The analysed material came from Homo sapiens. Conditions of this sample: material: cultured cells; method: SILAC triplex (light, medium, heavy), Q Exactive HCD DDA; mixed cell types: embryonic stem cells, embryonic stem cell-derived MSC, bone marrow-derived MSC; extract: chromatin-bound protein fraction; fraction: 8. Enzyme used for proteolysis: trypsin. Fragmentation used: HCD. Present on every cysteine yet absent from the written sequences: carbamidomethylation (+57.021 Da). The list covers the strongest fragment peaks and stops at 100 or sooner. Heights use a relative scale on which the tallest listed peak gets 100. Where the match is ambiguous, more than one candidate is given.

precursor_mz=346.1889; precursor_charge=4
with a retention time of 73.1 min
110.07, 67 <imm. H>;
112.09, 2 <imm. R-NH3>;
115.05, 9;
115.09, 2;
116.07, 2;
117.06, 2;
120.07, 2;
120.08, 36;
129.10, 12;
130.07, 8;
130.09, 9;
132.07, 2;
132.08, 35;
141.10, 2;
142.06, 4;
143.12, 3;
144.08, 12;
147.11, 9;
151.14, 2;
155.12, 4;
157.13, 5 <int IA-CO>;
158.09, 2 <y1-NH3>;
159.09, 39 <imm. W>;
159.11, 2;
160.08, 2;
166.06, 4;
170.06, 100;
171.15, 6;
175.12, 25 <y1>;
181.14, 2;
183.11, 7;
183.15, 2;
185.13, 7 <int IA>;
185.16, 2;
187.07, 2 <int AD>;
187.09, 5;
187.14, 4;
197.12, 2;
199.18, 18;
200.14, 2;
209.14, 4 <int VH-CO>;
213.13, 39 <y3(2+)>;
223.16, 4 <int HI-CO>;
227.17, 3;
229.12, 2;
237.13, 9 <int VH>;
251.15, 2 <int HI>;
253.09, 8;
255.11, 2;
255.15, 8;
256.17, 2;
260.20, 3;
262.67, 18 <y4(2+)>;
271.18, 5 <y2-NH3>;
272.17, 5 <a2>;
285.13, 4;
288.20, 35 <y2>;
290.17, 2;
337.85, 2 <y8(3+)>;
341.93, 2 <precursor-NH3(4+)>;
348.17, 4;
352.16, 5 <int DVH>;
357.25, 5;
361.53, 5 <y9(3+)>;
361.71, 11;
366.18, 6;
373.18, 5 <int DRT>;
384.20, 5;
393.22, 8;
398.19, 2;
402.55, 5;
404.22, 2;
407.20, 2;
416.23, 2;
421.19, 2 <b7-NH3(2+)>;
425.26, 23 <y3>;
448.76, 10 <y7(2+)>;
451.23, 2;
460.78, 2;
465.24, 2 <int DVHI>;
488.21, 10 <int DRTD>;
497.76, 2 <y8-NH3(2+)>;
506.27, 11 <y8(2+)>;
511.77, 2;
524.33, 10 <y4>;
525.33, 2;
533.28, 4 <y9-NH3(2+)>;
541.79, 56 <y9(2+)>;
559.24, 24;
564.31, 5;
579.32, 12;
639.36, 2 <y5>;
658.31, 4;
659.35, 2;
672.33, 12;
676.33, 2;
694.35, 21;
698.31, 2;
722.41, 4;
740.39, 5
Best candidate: WIADRTDVHIR (99%)
Chemical formula: C61H96N20O17
Precursor mass error: +0.2 ppm
Matched intensity: 46%
Residues the ladder does not order: W1-I2, R5-T6